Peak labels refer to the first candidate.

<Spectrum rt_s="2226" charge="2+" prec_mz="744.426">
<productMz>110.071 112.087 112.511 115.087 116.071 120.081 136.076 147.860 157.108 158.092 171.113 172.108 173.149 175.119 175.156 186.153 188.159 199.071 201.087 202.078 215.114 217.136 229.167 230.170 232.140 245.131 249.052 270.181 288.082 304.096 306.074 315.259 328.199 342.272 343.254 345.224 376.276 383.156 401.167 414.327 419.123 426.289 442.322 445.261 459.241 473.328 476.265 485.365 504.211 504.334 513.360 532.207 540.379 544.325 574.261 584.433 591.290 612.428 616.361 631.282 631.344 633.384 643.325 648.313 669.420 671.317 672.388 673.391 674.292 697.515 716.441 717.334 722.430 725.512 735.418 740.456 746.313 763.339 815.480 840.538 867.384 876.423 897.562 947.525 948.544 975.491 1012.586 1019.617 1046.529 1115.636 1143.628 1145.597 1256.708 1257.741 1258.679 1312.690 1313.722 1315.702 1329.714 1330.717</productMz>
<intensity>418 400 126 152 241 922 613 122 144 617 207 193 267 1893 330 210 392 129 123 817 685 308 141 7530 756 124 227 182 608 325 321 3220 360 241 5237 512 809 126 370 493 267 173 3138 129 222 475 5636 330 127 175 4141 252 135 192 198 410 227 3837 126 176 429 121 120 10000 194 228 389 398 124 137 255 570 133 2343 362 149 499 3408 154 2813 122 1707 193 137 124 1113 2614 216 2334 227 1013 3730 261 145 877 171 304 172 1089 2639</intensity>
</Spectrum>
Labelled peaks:
* 175.119 = y1
* 232.140 = y2
* 345.224 = y3
* 476.265 = y4
* 591.290 = y5
* 648.313 = y6
* 763.339 = y7
* 876.423 = y8
* 975.491 = y9
* 1046.529 = y10
* 1145.597 = y11
* 343.254 = b1
* 442.322 = b2
* 513.360 = b3
* 612.428 = b4
* 725.512 = b5
* 840.538 = b6
* 897.562 = b7
* 1012.586 = b8
* 1143.628 = b9
* 1256.708 = b10
* 1313.722 = b11
* 157.108 = y1-H2O
* 158.092 = y1-NH3
* 215.114 = y2-NH3
* 328.199 = y3-NH3
* 459.241 = y4-NH3
* 574.261 = y5-NH3
* 631.282 = y6-NH3
* 746.313 = y7-NH3
* 315.259 = a1
* 414.327 = a2
* 485.365 = a3
* 584.433 = a4
* 697.515 = a5
* 1115.636 = a9
* 735.418 = p-H2O(2+)
* 171.113 = internal-VA
* 217.136 = internal-MI-CO
* 245.131 = internal-MI
* 270.181 = internal-VAV
* 288.082 = internal-N[Deamidated]GD
* 304.096 = internal-GDM
* 401.167 = internal-LN[Deamidated]GD
* 419.123 = internal-N[Deamidated]GDM
* 112.087 = imm(R-NH3)
* 230.170 = cleaved tag
Putative peptide: [TMT6plex]-IVAVLN[Deamidated]GDMIGR
Conf.: very strong
PTMs: a TMT 6/10/11-plex tag on the N-terminus and deamidation on N6; Elemental formula: C62[13C]4H115N16[15N]O19S; Calculated mass: 1486.8380 Da; Explained intensity: 81%; Stretches of unproven order: none

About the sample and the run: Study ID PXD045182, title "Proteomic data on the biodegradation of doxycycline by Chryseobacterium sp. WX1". The sample is from Chryseobacterium sp. P567. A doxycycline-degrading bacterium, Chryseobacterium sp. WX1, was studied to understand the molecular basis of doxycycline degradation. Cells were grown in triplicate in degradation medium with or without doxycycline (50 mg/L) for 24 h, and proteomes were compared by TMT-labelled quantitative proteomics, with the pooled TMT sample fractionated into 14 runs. Recorded for this sample: strain: WX1; material: cells; time: 24 h; medium: doxycycline degradation medium. The protease used was trypsin. Which instrument and fragmentation? Orbitrap Exploris 480 and HCD.